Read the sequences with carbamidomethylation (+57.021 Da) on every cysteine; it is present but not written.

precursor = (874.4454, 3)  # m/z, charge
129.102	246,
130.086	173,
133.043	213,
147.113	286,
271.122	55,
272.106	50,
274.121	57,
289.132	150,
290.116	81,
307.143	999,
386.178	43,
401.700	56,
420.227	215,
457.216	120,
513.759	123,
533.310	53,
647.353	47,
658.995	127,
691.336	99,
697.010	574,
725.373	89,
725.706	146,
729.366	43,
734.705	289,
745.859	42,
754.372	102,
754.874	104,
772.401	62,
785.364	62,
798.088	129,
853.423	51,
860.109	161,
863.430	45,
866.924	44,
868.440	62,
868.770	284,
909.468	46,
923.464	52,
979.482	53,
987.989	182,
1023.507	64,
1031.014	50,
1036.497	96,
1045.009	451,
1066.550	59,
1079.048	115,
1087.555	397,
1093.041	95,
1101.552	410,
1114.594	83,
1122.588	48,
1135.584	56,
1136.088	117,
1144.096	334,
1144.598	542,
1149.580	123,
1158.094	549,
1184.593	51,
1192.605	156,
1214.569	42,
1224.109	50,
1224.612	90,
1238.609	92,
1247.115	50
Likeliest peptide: none found

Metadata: Digestion: trypsin. MS instrument: Orbitrap Exploris 480 | fragmentation: HCD.